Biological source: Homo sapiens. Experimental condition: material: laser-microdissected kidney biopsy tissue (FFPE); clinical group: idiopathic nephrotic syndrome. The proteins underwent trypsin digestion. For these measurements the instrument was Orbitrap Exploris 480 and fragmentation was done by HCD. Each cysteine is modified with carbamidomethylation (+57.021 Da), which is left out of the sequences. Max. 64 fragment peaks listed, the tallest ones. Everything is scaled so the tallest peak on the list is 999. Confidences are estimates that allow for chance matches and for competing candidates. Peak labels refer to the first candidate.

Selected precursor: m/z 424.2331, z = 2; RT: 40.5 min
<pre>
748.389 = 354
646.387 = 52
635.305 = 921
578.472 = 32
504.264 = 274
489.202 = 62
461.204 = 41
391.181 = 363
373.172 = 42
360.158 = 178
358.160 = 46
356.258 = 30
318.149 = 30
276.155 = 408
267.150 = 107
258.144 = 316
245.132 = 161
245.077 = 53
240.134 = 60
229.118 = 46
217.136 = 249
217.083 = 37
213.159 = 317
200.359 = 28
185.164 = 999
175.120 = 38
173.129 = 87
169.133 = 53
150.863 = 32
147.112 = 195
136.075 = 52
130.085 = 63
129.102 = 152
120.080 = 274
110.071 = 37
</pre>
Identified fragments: 147.112 (y1); 276.155 (y2); 391.181 (y3); 504.264 (y4); 635.305 (y5); 748.389 (y6); 213.159 (b2); 129.102 (y1-H2O); 130.085 (y1-NH3); 258.144 (y2-H2O); 373.172 (y3-H2O); 185.164 (a2); 217.083 (internal-DE-CO); 217.136 (internal-LM-CO); 229.118 (internal-LD); 245.077 (internal-DE); 245.132 (internal-LM); 358.160 (internal-LDE); 360.158 (internal-MLD); 489.202 (internal-MLDE)
Best candidate: VLMLDEK
Posterior probability: 99%
Modified residues: none
Molecular formula: C37H66N8O12S
Monoisotopic mass: 846.4521 Da
Precursor mass error: -0.5 ppm
Intensity explained: 85%
Backbone bonds with an ion: 6 of 6
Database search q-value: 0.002
Protein: Glycine amidinotransferase, mitochondrial (GATM, P50440)
Protein positions: 362-368
Taxon: Homo sapiens
Observed mass: 846.452 Da
Residues whose order the peaks leave open: none